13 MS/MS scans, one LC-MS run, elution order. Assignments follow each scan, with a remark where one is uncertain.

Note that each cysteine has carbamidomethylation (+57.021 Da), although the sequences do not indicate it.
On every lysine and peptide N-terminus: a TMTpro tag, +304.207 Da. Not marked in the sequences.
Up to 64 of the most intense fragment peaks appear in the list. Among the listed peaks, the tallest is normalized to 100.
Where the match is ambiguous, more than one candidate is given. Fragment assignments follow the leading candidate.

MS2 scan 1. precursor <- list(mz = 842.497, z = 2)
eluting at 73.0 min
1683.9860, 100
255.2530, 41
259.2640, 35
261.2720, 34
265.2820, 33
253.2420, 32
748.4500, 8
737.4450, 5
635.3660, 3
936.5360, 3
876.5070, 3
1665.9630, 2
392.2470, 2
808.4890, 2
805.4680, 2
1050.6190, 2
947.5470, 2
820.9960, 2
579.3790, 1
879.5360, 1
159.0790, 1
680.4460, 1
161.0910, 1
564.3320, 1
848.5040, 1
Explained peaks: 392.2470 -> b1, 564.3320 -> b3, 579.3790 -> y3, 635.3660 -> b4, 737.4450 -> y5, 748.4500 -> b5, 805.4680 -> b6, 808.4890 -> y6, 876.5070 -> b7, 879.5360 -> y7, 936.5360 -> y8, 947.5470 -> b8, 1683.9860 -> precursor
Leading candidate: SATALGAAGTGAK
Confidence: 0.90
Could also be: -

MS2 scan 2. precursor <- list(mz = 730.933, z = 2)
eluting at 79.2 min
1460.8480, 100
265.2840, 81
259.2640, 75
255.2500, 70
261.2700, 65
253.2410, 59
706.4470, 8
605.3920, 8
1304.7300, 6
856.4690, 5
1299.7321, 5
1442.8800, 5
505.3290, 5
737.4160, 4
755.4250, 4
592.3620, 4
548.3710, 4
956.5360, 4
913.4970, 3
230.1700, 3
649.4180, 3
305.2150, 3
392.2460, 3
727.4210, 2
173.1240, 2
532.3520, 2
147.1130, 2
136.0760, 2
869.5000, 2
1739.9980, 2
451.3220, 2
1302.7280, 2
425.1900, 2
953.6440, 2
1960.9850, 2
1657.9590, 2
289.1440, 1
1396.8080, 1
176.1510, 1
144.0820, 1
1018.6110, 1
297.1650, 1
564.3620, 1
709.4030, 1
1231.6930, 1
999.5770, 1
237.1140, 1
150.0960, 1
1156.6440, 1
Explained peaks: 136.0760 -> imm. Y, 305.2150 -> whole tag, 392.2460 -> b1, 451.3220 -> y1, 505.3290 -> b2, 548.3710 -> y2, 564.3620 -> a3, 592.3620 -> b3, 605.3920 -> y3, 706.4470 -> y4, 737.4160 -> b4-H2O, 755.4250 -> b4, 856.4690 -> b5, 869.5000 -> y5, 913.4970 -> b6, 956.5360 -> y6
Leading candidate: SISYTGPK
Confidence: 0.90
Could also be: -

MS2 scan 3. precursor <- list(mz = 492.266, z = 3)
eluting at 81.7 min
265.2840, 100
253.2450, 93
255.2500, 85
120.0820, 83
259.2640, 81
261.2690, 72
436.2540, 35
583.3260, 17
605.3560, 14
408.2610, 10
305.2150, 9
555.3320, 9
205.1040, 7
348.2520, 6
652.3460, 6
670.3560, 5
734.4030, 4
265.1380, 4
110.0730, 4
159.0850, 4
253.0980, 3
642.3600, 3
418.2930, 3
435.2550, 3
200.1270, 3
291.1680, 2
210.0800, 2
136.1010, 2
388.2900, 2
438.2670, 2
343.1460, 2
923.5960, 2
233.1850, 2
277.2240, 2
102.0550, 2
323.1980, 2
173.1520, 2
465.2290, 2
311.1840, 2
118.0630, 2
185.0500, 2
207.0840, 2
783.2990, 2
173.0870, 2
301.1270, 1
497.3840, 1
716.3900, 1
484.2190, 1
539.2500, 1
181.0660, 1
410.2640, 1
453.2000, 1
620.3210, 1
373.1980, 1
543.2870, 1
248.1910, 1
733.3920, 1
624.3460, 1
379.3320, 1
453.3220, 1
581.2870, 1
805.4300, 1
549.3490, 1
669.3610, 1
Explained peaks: 102.0550 -> imm. E, 120.0820 -> imm. F, 305.2150 -> whole tag, 408.2610 -> a1, 436.2540 -> b1, 555.3320 -> a2, 583.3260 -> b2, 605.3560 -> y3, 642.3600 -> a3, 652.3460 -> b3-H2O, 670.3560 -> b3, 716.3900 -> y4-H2O, 734.4030 -> y4, 805.4300 -> y5
Leading candidate: MFSAEN(-17.03)GK
Confidence: 0.70
Could also be: -

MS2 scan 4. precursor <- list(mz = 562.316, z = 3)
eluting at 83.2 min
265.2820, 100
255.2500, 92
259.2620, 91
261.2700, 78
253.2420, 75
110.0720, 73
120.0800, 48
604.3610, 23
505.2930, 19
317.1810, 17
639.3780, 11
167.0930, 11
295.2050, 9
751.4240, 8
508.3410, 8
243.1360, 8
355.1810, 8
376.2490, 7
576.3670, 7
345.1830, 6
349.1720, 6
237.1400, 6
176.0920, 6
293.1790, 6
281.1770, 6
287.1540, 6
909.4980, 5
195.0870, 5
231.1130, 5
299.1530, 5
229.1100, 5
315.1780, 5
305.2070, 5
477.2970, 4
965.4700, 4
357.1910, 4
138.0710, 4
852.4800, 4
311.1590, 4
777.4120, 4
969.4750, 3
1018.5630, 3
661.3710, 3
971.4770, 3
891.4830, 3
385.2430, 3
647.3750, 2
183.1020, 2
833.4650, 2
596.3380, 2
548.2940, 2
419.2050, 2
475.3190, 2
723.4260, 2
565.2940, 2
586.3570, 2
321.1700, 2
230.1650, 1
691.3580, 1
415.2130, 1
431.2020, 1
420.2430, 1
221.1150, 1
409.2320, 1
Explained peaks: 110.0720 -> imm. H, 120.0800 -> imm. F, 376.2490 -> b1, 477.2970 -> a2, 505.2930 -> b2, 508.3410 -> y2, 576.3670 -> a3, 586.3570 -> b3-H2O, 604.3610 -> b3, 639.3780 -> y3, 751.4240 -> b4, 833.4650 -> y5, 852.4800 -> b5, 891.4830 -> b6-H2O, 909.4980 -> b6
Leading candidate: AEVFTGHMGK
Confidence: 0.95
Could also be: -

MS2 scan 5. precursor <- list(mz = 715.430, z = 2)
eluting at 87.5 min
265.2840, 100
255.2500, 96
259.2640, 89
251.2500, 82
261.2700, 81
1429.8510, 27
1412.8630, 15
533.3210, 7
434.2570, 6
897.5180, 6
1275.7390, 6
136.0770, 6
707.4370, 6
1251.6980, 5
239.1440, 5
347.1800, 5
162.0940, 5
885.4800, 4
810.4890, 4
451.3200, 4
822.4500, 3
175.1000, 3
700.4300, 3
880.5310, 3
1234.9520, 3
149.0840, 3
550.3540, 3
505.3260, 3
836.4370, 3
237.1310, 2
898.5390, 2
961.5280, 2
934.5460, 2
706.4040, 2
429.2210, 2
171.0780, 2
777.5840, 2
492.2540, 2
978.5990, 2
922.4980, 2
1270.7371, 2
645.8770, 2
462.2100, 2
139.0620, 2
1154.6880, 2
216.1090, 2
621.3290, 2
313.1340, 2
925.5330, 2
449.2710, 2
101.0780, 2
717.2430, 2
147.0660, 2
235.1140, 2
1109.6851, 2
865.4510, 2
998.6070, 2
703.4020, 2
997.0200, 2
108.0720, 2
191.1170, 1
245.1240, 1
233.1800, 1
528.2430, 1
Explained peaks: 136.0770 -> imm. Y, 434.2570 -> b1, 449.2710 -> y5++, 451.3200 -> y1, 505.3260 -> a2, 533.3210 -> b2, 703.4020 -> b4, 810.4890 -> y4, 961.5280 -> b6-H2O, 978.5990 -> y6-H2O, 1429.8510 -> precursor
Leading candidate: EVST(-18.01)YIK
Confidence: 0.30
Could also be: EVS(-18.01)TYIK - 0.05
Too few site-determining ions to place the modification firmly.

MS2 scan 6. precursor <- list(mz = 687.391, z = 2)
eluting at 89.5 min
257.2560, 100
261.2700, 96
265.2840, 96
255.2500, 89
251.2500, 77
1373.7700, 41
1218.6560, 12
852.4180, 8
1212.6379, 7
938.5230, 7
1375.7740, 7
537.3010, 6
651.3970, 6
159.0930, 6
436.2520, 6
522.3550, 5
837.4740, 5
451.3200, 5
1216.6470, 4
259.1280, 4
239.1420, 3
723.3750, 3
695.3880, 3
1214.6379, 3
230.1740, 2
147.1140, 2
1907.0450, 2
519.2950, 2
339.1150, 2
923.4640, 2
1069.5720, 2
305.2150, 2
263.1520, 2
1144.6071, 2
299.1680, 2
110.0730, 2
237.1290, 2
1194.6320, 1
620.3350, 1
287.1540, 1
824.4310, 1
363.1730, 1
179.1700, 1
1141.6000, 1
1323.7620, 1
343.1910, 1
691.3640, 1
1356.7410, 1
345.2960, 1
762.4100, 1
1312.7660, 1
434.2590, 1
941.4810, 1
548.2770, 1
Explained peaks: none made
Leading candidate: no peptide assigned

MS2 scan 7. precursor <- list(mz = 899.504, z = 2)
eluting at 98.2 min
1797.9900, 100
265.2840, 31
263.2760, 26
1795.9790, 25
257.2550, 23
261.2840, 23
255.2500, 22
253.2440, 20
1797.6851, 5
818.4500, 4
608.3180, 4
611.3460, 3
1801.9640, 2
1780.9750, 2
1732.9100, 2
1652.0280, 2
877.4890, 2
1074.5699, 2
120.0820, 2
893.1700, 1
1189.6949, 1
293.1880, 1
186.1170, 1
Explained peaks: 608.3180 -> b3, 611.3460 -> y2, 818.4500 -> b5, 1074.5699 -> b7
Leading candidate: TSDPLQQICK
Confidence: 0.85
Could also be: -

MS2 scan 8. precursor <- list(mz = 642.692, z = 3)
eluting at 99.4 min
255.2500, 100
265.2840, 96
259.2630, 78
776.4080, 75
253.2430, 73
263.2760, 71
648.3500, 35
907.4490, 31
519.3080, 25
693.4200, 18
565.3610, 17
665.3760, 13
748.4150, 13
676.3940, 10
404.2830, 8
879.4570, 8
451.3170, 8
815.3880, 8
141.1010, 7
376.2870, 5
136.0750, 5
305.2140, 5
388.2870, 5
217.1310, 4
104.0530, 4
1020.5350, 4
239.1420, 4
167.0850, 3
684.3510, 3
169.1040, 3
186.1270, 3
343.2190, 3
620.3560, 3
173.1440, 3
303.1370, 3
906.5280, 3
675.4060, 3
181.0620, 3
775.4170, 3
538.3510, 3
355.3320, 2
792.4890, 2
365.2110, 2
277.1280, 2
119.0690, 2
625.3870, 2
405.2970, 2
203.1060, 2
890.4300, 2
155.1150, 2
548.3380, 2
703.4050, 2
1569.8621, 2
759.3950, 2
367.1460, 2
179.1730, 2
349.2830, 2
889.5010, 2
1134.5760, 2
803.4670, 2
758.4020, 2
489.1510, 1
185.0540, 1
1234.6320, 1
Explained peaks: 104.0530 -> imm. M, 305.2140 -> whole tag, 376.2870 -> a1, 404.2830 -> b1, 451.3170 -> y1, 519.3080 -> b2, 548.3380 -> y2-NH3, 565.3610 -> y2, 620.3560 -> a3, 648.3500 -> b3, 675.4060 -> y3-H2O, 676.3940 -> y3-NH3, 693.4200 -> y3, 748.4150 -> a4, 758.4020 -> b4-H2O, 776.4080 -> b4, 792.4890 -> y4, 879.4570 -> a5, 889.5010 -> y5-NH3, 890.4300 -> b5-NH3, 906.5280 -> y5, 907.4490 -> b5, 1020.5350 -> b6, 1134.5760 -> b7
Leading candidate: VDEQMLNVQNK
Confidence: 0.99
Could also be: -

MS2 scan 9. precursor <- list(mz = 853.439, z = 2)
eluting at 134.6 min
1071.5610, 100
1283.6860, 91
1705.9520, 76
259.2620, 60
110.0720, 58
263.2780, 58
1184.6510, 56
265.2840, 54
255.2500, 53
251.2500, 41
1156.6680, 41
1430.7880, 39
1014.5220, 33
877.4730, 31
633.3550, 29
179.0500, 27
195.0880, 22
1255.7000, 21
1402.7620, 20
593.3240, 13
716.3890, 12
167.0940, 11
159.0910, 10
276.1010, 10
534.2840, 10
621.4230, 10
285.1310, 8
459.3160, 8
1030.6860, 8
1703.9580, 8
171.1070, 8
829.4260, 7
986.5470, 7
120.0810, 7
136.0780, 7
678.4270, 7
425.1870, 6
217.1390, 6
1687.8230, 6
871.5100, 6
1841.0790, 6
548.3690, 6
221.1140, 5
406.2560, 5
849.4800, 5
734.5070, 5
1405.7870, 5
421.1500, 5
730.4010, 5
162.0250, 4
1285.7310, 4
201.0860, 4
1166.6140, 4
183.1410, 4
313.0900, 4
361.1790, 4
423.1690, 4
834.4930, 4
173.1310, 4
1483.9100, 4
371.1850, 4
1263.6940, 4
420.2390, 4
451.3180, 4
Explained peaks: 110.0720 -> imm. H, 120.0810 -> imm. F, 167.0940 -> internal HG-CO, 179.0500 -> y1, 195.0880 -> internal HG, 276.1010 -> y2, 420.2390 -> b1, 423.1690 -> y3, 534.2840 -> b2, 633.3550 -> b3, 730.4010 -> b4, 849.4800 -> a5, 877.4730 -> b5, 1014.5220 -> b6, 1071.5610 -> b7, 1166.6140 -> b8-H2O, 1184.6510 -> b8, 1283.6860 -> b9, 1430.7880 -> b10
Leading candidate: DNVPFHGIVFPC
Confidence: 0.99
Could also be: -

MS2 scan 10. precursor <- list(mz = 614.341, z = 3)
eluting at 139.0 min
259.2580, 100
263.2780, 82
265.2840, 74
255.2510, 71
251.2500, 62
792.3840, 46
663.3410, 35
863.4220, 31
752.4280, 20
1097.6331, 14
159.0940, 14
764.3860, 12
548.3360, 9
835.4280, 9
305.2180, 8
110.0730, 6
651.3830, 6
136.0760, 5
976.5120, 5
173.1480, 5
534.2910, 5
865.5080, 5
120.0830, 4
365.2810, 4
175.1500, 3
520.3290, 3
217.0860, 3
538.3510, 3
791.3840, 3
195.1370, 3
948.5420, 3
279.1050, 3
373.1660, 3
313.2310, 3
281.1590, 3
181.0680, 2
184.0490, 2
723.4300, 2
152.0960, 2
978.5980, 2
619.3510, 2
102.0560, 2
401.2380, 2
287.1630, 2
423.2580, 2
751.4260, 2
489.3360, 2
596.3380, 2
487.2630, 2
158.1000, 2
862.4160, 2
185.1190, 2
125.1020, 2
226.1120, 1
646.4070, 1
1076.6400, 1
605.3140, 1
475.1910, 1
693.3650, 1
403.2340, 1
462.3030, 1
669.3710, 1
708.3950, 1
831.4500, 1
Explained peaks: 102.0560 -> imm. E, 159.0940 -> imm. W, 538.3510 -> y2, 651.3830 -> y3-H2O, 663.3410 -> b3, 752.4280 -> y4, 764.3860 -> a4, 792.3840 -> b4, 835.4280 -> a5, 863.4220 -> b5, 865.5080 -> y5, 976.5120 -> b6, 978.5980 -> y6
Leading candidate: GWDEALLT(-18.01)MSK
Confidence: 0.35
Could also be: GWDEALLTMS(-18.01)K - 0.25
Too few site-determining ions to place the modification firmly.

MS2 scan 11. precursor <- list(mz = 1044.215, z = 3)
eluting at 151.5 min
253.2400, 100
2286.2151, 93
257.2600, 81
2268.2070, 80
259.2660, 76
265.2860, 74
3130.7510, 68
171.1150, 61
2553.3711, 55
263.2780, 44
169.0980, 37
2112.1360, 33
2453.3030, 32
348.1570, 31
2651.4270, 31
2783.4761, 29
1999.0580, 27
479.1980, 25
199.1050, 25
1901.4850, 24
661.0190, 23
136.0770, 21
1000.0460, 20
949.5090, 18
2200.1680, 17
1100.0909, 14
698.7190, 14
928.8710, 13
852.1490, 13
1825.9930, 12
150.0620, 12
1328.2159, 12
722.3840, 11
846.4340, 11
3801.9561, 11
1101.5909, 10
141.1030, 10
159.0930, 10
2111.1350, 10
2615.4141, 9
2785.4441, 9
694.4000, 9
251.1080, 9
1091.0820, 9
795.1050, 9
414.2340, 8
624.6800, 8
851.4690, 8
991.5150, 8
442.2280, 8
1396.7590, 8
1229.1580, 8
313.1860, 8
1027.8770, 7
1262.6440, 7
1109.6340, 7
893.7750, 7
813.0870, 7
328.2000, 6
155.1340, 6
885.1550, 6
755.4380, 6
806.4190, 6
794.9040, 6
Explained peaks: 159.0930 -> imm. W, 251.1080 -> y2, 348.1570 -> y3, 479.1980 -> y4, 806.4190 -> internal KEED, 949.5090 -> b11++, 991.5150 -> b12-NH3++, 1000.0460 -> b12++, 1091.0820 -> b14-H2O++, 1100.0909 -> b14++, 1999.0580 -> b12, 2112.1360 -> b13, 2268.2070 -> b15-H2O, 2286.2151 -> b15, 2553.3711 -> b18, 2783.4761 -> b20
Leading candidate: TITSQWKEEDATLSSPAVVMPTM
Confidence: 0.90
Could also be: -

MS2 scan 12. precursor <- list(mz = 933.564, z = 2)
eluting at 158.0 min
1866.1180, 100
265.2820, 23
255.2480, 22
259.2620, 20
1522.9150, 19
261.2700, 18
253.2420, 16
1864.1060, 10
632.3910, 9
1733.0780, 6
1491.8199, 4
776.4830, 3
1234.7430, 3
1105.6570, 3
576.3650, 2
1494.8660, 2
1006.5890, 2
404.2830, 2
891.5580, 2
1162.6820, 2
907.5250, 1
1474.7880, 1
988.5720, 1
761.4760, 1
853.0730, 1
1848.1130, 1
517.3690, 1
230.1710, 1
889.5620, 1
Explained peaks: 404.2830 -> b1, 517.3690 -> b2, 632.3910 -> b3, 776.4830 -> y4, 889.5620 -> y5, 1234.7430 -> y8, 1733.0780 -> b10, 1866.1180 -> precursor
Leading candidate: VLDPFTIKPLD
Confidence: 0.65
Could also be: VIDPFTIKPLD - 0.25
Mass alone cannot separate the I and L versions.

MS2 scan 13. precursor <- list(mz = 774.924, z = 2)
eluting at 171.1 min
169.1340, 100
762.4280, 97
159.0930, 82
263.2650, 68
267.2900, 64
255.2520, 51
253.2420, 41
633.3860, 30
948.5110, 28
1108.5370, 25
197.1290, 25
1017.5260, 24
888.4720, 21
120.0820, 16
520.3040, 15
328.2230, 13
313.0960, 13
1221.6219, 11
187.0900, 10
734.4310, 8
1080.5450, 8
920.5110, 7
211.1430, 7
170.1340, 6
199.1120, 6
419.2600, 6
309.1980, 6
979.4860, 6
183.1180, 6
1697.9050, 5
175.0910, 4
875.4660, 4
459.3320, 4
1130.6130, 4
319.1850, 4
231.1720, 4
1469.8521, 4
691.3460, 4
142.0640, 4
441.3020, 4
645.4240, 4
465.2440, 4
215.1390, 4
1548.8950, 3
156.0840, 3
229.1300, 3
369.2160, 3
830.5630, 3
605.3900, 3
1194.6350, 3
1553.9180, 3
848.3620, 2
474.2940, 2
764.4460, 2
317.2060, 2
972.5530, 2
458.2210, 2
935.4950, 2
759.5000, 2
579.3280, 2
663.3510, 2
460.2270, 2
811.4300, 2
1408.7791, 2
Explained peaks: 159.0930 -> imm. W, 231.1720 -> y2, 328.2230 -> y3, 419.2600 -> b1, 441.3020 -> y4, 520.3040 -> b2, 605.3900 -> a3, 633.3860 -> b3, 734.4310 -> a4, 762.4280 -> b4, 920.5110 -> a5, 948.5110 -> b5, 1080.5450 -> a6, 1108.5370 -> b6, 1221.6219 -> b7
Leading candidate: NTLEWCLPVI
Confidence: 0.99
Could also be: -

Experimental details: This sample is of Cricetulus griseus origin. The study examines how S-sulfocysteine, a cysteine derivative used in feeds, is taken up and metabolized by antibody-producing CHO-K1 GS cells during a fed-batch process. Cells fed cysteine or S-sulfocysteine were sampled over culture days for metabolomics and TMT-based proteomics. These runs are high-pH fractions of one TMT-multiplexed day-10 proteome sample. The sample: run type: fraction series; strain: CHO-K1 GS; material: cells; extract: tryptic peptides, high pH reversed-phase fraction; fraction: fraction 3. The enzyme used for digestion was trypsin. Which instrument? timsTOF Pro.